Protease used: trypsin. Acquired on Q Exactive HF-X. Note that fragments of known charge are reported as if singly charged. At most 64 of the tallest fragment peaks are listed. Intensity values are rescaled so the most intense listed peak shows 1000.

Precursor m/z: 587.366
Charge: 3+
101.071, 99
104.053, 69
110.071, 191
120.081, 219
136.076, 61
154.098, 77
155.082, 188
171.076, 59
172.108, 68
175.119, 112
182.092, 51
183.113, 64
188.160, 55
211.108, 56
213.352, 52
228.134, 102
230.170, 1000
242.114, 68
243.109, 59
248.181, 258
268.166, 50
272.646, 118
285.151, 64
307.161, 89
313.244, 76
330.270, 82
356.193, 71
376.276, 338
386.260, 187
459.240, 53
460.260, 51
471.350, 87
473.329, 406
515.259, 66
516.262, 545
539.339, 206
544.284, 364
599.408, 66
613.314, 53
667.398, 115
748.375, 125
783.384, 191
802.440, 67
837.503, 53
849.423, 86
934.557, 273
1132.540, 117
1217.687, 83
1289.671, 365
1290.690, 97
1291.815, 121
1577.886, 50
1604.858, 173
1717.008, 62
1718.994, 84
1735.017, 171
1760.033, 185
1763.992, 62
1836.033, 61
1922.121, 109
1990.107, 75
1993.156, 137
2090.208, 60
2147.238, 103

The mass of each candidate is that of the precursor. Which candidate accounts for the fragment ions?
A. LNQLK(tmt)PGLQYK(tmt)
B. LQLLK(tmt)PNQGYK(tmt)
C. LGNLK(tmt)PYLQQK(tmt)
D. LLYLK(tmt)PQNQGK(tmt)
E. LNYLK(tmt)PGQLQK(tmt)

It is A, LNQLK(tmt)PGLQYK(tmt). Per candidate, the matched b and y ions number 8 for A, 2 for B, 2 for C, 1 for D and 2 for E.

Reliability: 99%
Fragment ions:
ion	m/z
Q immonium	101.071
Y immonium	136.076
b2-17	211.108
b2	228.134
intact tag	230.170
b3	356.193
y1	376.276
y2	539.339
y3	667.398
y5	837.503
y6	934.557
y7	1291.815